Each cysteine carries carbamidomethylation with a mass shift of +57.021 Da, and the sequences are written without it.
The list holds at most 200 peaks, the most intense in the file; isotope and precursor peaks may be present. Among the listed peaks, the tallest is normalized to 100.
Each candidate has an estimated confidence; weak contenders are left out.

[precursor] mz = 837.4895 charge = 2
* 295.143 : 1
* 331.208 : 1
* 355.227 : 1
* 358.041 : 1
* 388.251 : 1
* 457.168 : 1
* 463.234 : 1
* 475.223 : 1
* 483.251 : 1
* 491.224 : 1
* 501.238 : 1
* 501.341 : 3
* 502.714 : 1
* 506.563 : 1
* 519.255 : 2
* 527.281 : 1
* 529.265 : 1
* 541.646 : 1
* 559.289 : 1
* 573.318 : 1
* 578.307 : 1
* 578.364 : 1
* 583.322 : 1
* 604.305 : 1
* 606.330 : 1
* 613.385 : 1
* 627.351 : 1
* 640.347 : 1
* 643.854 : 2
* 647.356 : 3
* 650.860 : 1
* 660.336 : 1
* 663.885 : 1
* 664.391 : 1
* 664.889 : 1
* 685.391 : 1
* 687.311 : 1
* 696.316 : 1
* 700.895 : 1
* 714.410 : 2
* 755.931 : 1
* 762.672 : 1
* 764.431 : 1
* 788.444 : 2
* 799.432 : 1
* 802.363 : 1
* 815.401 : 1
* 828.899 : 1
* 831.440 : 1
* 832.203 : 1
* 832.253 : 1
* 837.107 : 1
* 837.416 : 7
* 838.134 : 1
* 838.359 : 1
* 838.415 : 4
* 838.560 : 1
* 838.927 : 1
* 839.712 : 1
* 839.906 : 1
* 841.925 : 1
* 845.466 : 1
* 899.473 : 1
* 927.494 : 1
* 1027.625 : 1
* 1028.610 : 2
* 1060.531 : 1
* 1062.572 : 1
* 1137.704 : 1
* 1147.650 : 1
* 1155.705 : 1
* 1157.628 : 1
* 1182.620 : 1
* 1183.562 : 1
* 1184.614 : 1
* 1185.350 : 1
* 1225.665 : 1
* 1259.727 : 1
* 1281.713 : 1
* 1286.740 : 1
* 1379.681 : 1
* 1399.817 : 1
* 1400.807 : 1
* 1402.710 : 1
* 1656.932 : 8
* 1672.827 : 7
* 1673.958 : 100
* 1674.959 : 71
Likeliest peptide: VFTGNKPTNTILIQK
Confidence: very likely
Formula: C76H128N20O22; Precursor mass error: +7.9 ppm; Explained intensity: 72%; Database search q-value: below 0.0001; Measured neutral mass: 1672.964 Da
Marked peaks: 388.251 -> y3 | 501.238 -> b5-H2O | 501.341 -> y4 | 519.255 -> b5 | 578.307 -> b11-H2O++ | 578.364 -> y10++ | 643.854 -> b12++ | 647.356 -> b6 | 663.885 -> y12++ | 664.391 -> y12++ iso1 | 664.889 -> y12++ iso2 | 714.410 -> y13++ | 764.431 -> b14++ | 1027.625 -> y9 | 1060.531 -> b10 | 1137.704 -> y10-H2O | 1155.705 -> y10 | 1399.817 -> b13 | 1673.958 -> precursor | 1674.959 -> precursor iso1

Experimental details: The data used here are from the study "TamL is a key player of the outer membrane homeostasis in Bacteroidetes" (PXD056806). Derived from Flavobacterium johnsoniae. Sample details: medium: CYE medium. Cleavage enzyme: trypsin. Instrument = timsTOF Pro.